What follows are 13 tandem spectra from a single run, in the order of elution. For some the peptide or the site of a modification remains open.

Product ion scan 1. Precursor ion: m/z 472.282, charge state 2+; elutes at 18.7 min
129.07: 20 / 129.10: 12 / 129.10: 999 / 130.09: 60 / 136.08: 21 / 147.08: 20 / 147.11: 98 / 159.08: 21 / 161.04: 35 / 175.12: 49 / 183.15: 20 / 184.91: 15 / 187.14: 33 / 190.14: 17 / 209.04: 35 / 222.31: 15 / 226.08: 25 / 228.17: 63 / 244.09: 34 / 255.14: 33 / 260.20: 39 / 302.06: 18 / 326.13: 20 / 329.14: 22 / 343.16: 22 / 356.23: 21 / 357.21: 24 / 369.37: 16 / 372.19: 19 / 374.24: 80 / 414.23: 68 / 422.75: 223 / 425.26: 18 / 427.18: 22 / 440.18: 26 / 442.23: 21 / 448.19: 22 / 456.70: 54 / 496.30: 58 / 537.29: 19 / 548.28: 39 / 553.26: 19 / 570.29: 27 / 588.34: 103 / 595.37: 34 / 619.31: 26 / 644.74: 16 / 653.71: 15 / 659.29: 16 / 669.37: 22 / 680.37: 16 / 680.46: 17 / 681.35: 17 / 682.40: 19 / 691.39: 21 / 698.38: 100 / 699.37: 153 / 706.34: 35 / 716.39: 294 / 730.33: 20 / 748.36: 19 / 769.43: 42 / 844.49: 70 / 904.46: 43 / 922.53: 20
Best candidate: VKQDVNLK
Certainty: strong
Other possibilities: n/a
Protein match: BSD domain-containing protein (AXG93_473s1240, A0A176W3N6); Measured neutral mass: 942.549 Da
Annotation:
129.10 → y1-H2O
130.09 → y1-NH3
147.11 → y1
228.17 → b2
260.20 → y2
329.14 → DVN internal
343.16 → QDV internal
356.23 → b3
357.21 → y3-NH3
372.19 → KQD internal
374.24 → y3
414.23 → y7-NH3(2+)
422.75 → y7(2+)
442.23 → DVNL internal
588.34 → y5
698.38 → y6-H2O
699.37 → y6-NH3
716.39 → y6
844.49 → y7

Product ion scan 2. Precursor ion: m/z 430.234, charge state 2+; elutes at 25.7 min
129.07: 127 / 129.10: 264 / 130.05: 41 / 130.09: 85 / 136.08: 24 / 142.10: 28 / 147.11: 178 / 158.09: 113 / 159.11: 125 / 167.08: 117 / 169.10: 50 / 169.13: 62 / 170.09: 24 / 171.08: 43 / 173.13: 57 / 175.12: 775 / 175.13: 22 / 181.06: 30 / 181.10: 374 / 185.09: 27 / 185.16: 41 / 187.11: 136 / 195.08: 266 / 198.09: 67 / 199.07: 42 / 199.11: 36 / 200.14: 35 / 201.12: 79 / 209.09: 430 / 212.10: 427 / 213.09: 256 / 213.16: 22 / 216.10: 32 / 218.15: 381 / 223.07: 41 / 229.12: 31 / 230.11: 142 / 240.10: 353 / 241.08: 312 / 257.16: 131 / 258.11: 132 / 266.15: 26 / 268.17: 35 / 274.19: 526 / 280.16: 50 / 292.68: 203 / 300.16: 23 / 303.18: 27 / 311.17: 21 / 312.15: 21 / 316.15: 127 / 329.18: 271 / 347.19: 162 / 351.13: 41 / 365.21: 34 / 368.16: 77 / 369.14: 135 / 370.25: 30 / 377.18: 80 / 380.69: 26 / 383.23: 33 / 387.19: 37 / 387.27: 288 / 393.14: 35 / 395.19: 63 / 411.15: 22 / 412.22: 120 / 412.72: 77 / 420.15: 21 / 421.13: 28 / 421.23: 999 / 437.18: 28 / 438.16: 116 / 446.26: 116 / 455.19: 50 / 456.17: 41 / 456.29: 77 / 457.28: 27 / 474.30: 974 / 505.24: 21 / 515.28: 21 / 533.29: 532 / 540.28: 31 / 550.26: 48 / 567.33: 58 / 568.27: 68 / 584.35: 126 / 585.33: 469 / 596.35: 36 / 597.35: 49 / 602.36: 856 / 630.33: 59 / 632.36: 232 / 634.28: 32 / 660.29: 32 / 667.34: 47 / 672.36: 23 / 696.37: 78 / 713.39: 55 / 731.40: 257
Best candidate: QEQSLVR
Certainty: very strong
Other possibilities: n/a
Measured neutral mass: 858.453 Da
Annotation:
158.09 → y1-NH3
173.13 → SL-CO internal
175.12 → y1
185.16 → LV-CO internal
198.09 → QS-H2O internal
201.12 → SL internal
213.16 → LV internal
216.10 → QS internal
230.11 → a2
240.10 → b2-H2O
241.08 → b2-NH3
257.16 → y2-NH3
258.11 → b2
274.19 → y2
292.68 → y5-H2O(2+)
311.17 → QSL-H2O internal
329.18 → QSL internal
368.16 → b3-H2O
369.14 → b3-NH3
370.25 → y3-NH3
387.27 → y3
421.23 → p-H2O(2+)
455.19 → b4-H2O
456.17 → b4-NH3
456.29 → y4-H2O
457.28 → y4-NH3
474.30 → y4
568.27 → b5-H2O
584.35 → y5-H2O
585.33 → y5-NH3
602.36 → y5
667.34 → b6-H2O
713.39 → y6-H2O
731.40 → y6
Another precursor seems to contribute: EPVSVEAK, 2+, precursor 429.73. Ions: y1 147.11, y2 218.15, y3 347.19, y4 446.26, y5 533.29, y6 632.36

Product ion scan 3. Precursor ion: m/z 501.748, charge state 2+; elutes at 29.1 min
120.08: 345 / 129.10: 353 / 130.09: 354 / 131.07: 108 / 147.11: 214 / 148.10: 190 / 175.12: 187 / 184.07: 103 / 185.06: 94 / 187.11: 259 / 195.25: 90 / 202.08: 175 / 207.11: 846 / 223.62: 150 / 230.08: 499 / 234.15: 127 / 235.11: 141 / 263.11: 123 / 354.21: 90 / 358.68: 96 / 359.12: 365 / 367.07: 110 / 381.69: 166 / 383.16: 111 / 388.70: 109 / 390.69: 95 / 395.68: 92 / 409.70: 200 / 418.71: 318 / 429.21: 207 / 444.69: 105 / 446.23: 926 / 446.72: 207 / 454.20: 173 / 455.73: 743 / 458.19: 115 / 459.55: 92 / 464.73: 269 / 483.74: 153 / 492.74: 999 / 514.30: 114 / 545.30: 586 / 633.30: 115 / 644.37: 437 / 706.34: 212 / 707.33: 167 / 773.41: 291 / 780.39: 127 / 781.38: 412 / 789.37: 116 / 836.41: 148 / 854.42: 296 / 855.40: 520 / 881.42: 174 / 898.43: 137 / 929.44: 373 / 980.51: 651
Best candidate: NDEVVPSSR
Certainty: weak
Other possibilities: n/a
Measured neutral mass: 1001.481 Da
Annotation:
175.12 → y1
202.08 → a2
223.62 → y4(2+)
230.08 → b2
359.12 → b3
429.21 → y4-NH3
446.23 → y4
458.19 → b4
492.74 → p-H2O(2+)
545.30 → y5
644.37 → y6
773.41 → y7

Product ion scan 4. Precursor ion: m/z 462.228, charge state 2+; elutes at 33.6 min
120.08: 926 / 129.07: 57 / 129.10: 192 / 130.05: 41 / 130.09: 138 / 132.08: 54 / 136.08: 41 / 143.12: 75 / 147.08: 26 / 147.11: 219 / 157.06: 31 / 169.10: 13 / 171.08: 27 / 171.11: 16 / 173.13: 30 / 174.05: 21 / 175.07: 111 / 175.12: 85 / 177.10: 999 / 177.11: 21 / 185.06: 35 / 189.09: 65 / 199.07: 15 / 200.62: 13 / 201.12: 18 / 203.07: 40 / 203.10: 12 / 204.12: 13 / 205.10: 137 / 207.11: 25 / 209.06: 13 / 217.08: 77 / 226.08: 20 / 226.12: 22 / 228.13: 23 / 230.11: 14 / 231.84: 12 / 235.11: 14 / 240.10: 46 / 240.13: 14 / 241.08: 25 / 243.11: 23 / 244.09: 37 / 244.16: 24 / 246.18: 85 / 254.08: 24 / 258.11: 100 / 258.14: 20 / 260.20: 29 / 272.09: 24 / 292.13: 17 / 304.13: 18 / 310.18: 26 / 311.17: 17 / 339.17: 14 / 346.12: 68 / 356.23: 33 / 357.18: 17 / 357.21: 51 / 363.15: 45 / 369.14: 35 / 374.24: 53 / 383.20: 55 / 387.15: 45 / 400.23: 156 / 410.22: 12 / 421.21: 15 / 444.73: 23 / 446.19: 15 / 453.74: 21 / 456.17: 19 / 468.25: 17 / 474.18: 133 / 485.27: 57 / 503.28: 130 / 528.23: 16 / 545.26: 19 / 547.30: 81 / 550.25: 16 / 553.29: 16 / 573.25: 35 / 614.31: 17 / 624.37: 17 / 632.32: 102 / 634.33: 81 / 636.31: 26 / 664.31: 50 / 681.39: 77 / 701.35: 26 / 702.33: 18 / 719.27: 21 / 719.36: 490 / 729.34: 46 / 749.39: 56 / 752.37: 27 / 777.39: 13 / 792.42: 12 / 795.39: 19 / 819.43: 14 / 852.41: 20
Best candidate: GFSEEQVK
Certainty: strong
Other possibilities: n/a
Protein match: glutamate synthase (ferredoxin) (AXG93_3217s1470, A0A176VWF3); Measured neutral mass: 922.441 Da
Annotation:
120.08 → immonium F
129.10 → y1-H2O
130.09 → y1-NH3
147.11 → y1
177.10 → a2
189.09 → SE-CO internal
199.07 → SE-H2O internal
205.10 → b2
207.11 → FS-CO internal
217.08 → SE internal
228.13 → QV internal
230.11 → EQ-CO internal
235.11 → FS internal
240.10 → EQ-H2O internal
246.18 → y2
258.11 → EQ internal
292.13 → b3
339.17 → EQV-H2O internal
346.12 → SEE internal
356.23 → y3-H2O
357.18 → EQV internal
357.21 → y3-NH3
369.14 → EEQ-H2O internal
374.24 → y3
387.15 → EEQ internal
474.18 → SEEQ internal
485.27 → y4-H2O
503.28 → y4
614.31 → y5-H2O
632.32 → y5
701.35 → y6-H2O
702.33 → y6-NH3
719.36 → y6

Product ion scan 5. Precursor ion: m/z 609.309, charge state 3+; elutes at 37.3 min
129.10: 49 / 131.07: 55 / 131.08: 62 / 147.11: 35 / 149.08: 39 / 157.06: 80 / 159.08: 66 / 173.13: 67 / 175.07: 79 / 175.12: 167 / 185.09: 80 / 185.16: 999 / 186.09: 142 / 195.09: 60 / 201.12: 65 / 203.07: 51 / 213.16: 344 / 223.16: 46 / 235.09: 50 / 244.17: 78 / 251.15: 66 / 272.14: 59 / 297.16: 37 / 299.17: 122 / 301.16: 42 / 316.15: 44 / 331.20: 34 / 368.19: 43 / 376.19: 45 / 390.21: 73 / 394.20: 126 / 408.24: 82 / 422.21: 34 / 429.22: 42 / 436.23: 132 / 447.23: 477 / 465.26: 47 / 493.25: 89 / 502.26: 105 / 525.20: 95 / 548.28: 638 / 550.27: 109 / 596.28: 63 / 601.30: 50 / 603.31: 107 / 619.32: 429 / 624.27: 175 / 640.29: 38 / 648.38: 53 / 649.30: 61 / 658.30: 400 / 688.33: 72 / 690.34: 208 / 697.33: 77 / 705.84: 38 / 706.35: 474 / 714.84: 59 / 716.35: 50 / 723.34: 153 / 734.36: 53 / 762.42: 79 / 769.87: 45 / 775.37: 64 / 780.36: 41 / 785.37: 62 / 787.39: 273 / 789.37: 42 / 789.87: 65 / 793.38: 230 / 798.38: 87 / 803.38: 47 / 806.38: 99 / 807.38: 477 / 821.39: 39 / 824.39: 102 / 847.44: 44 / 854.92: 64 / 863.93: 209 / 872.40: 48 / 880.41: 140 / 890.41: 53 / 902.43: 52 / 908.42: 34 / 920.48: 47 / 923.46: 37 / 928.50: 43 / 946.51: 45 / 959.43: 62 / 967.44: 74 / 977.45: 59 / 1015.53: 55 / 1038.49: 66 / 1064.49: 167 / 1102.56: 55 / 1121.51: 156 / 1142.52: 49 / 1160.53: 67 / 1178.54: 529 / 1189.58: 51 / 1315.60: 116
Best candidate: no reliable match
Measured neutral mass: 1824.905 Da

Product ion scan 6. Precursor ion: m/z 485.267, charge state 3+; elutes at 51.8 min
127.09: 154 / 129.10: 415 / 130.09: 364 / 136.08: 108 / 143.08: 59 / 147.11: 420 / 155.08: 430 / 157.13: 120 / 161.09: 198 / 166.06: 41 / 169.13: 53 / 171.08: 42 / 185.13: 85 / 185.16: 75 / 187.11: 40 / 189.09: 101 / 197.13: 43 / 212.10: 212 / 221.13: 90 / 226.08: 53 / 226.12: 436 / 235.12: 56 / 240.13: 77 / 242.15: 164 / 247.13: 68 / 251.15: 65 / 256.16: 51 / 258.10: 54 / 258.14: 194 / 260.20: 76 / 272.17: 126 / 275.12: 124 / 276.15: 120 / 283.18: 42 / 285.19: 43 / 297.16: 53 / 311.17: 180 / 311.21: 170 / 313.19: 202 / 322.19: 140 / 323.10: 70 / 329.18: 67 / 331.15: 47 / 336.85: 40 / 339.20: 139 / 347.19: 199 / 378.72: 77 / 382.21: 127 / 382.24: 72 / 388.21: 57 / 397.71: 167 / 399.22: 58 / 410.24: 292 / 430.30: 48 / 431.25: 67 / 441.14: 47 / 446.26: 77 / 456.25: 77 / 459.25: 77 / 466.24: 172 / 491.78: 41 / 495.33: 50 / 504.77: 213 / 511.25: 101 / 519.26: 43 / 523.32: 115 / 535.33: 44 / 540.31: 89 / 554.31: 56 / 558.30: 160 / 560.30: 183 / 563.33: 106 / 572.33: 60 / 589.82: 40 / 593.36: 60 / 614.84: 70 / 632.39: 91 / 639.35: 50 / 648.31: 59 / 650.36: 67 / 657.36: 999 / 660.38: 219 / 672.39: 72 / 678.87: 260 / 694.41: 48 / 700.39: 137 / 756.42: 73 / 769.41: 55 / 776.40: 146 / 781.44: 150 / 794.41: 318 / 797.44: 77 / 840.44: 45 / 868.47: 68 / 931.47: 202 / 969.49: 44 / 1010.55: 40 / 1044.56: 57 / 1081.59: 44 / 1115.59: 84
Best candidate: unidentified
Measured neutral mass: 1452.779 Da

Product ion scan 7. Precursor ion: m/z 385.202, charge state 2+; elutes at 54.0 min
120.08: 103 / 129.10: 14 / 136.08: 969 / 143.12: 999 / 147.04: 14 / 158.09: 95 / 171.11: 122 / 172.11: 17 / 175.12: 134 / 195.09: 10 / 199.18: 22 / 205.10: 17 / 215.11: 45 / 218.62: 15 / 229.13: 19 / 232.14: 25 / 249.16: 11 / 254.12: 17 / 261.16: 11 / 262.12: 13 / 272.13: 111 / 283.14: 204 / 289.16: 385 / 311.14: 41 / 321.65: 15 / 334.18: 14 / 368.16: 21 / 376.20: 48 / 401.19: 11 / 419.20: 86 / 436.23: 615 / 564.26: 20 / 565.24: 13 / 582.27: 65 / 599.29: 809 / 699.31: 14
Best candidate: GIYFGGR
Certainty: strong
Other possibilities: n/a
Protein match: Ig-like domain-containing protein (MARPO_0023s0068, A0A2R6XCJ3); Measured neutral mass: 768.389 Da
Annotation:
120.08 → immonium F
136.08 → immonium Y
143.12 → a2
158.09 → y1-NH3
171.11 → b2
175.12 → y1
205.10 → FG internal
215.11 → y2-NH3
218.62 → y4(2+)
232.14 → y2
262.12 → FGG internal
272.13 → y3-NH3
283.14 → YF-CO internal
289.16 → y3
311.14 → YF internal
334.18 → b3
368.16 → YFG internal
376.20 → p-H2O(2+)
419.20 → y4-NH3
436.23 → y4
582.27 → y5-NH3
599.29 → y5

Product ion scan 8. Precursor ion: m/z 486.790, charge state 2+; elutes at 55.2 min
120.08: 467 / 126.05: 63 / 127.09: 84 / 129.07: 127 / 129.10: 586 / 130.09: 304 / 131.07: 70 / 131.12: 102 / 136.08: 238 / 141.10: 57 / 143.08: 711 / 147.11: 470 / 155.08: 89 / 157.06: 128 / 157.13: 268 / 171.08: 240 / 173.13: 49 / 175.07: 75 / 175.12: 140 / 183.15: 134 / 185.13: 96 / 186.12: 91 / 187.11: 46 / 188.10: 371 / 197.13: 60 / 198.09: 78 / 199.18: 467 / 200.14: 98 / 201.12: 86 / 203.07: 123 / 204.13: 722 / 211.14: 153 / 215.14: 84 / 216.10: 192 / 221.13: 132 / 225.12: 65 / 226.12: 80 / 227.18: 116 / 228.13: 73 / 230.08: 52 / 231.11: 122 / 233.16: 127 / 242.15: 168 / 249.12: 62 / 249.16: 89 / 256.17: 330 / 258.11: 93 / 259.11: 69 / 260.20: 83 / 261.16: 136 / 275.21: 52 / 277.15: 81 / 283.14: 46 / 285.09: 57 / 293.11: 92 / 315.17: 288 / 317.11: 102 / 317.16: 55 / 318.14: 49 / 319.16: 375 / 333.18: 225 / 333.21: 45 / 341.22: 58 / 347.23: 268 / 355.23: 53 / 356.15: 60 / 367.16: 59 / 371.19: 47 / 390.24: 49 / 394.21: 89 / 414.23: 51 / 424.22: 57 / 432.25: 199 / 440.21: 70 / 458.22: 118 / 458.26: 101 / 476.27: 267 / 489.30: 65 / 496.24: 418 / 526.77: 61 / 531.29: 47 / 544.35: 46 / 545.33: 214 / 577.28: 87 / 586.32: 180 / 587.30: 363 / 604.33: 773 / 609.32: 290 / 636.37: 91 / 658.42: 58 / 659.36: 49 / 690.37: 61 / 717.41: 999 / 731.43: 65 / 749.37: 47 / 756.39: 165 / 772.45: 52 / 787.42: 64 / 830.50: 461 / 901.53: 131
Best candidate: AALIQESLK
Certainty: very strong
Other possibilities: n/a
Protein match: C-terminal of Roc (COR) domain-containing protein (Mp_4g13240, A0AAF6B9G2); Measured neutral mass: 971.565 Da
Annotation:
129.10 → y1-H2O
130.09 → y1-NH3
143.08 → b2
147.11 → y1
256.17 → b3
260.20 → y2
347.23 → y3
355.23 → LIQ internal
371.19 → IQE internal
458.22 → IQES internal
458.26 → y4-H2O
476.27 → y4
586.32 → y5-H2O
587.30 → y5-NH3
604.33 → y5
609.32 → b6-NH3
717.41 → y6
830.50 → y7
901.53 → y8

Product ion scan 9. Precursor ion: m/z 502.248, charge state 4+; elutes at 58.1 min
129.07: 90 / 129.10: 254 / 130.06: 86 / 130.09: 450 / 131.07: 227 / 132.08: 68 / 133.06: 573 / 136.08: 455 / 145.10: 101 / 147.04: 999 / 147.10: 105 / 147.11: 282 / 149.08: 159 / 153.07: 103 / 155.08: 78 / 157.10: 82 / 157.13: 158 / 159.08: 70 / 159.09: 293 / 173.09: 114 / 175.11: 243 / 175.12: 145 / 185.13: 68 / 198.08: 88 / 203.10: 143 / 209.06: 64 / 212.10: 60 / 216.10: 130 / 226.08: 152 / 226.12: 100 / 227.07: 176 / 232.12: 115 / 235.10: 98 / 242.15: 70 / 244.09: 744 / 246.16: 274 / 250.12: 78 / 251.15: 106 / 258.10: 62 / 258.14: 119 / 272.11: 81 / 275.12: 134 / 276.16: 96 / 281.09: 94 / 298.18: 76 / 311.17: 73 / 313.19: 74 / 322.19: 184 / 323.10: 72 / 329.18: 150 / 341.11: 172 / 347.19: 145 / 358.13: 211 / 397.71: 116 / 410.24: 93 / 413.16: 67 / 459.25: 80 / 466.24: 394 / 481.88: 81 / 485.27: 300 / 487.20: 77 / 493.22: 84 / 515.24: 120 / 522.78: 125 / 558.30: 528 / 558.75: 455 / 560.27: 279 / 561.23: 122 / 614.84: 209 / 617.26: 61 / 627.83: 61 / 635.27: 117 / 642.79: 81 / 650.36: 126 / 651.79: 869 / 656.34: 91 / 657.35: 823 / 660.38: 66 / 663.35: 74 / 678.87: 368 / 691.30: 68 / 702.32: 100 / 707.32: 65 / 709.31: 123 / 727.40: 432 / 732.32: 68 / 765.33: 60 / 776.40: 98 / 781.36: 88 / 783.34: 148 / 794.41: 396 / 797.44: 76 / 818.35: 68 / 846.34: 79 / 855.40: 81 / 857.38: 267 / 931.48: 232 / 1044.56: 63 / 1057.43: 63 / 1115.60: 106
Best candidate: no confident match
Measured neutral mass: 2004.963 Da

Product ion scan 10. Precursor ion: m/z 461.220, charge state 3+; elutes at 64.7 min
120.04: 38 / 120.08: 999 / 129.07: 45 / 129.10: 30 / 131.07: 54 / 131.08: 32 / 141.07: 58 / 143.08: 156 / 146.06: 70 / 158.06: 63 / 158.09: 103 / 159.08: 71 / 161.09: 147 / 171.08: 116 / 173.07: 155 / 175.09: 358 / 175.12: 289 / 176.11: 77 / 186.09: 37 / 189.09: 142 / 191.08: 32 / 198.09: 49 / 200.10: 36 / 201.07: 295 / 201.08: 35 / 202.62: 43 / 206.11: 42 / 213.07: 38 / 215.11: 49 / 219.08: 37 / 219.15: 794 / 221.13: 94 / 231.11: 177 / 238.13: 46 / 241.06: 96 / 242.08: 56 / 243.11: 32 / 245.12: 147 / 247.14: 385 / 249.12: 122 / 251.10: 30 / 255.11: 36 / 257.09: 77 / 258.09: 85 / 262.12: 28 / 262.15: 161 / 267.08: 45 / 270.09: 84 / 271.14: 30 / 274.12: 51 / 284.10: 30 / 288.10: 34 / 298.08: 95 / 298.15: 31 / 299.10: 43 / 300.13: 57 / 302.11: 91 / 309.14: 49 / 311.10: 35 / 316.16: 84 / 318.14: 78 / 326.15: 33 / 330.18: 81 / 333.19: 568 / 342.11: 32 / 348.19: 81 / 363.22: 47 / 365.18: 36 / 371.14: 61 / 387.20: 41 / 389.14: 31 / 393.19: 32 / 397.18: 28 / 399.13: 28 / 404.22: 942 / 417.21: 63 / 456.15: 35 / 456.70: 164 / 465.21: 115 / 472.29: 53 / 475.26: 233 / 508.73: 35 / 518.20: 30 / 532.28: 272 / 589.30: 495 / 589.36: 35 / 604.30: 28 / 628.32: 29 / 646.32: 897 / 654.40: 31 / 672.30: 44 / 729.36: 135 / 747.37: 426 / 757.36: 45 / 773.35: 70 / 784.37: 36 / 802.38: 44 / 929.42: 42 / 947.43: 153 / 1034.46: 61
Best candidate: none found
Measured neutral mass: 1380.638 Da

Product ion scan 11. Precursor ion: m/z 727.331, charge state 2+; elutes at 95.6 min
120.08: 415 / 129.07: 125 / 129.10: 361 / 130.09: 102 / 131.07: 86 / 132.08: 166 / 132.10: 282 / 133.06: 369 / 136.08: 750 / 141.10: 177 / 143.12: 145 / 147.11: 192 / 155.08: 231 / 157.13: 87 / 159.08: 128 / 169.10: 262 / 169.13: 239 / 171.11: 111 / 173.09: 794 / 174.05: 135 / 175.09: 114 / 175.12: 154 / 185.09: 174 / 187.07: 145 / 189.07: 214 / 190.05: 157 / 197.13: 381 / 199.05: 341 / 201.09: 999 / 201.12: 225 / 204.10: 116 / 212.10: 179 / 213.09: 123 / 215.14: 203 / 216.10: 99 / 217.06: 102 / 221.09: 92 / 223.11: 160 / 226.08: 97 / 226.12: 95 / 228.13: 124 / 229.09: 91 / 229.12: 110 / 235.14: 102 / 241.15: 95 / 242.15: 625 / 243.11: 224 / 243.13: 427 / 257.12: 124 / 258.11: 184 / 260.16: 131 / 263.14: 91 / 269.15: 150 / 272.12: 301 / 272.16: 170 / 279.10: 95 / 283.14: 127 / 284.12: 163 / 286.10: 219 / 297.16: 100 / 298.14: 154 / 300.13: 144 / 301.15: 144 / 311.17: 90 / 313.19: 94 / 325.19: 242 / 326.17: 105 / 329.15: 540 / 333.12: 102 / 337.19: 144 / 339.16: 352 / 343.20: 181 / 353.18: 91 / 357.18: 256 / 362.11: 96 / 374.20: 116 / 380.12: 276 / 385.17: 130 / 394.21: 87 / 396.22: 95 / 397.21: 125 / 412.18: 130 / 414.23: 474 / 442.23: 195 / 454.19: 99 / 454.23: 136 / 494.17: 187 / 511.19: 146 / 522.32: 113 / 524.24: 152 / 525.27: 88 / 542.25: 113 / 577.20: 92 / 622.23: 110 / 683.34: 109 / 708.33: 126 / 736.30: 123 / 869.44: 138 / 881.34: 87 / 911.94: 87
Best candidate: unidentified
Measured neutral mass: 1452.647 Da

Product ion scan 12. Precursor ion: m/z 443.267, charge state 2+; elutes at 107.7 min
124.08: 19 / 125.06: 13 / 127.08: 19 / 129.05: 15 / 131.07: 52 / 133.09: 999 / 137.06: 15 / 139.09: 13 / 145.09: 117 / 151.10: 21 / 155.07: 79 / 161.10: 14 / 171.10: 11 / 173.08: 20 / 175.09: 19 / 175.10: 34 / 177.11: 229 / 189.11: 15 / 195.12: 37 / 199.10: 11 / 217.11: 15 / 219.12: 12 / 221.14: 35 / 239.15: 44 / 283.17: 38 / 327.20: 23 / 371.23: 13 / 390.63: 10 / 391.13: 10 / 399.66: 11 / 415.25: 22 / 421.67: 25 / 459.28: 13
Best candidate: no reliable match
Measured neutral mass: 884.519 Da

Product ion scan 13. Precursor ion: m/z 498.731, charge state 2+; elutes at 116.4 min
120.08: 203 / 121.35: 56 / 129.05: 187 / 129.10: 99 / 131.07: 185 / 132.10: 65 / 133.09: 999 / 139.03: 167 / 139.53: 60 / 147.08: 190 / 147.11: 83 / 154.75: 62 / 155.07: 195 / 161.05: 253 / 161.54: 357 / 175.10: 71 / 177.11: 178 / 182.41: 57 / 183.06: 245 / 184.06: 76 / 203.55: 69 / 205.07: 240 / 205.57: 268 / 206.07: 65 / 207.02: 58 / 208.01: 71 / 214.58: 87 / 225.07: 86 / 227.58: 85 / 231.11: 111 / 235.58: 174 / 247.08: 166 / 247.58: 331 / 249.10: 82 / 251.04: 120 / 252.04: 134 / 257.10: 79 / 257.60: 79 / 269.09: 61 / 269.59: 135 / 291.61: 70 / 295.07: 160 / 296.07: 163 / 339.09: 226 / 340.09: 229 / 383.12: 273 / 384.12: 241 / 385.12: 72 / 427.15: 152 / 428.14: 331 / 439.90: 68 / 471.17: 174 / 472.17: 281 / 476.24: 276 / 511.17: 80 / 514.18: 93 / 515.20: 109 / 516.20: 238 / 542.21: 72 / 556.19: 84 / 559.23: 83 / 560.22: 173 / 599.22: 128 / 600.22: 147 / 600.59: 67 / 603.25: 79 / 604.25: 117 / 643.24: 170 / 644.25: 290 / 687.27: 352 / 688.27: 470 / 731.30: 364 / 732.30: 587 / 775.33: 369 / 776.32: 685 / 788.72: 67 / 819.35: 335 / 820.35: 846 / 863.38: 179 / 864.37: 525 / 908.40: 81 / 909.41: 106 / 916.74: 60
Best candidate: unknown
Measured neutral mass: 995.447 Da

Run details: The sample was obtained from Marchantia polymorpha. Protein cleavage by trypsin. These are HCD spectra acquired on Orbitrap Exploris 480.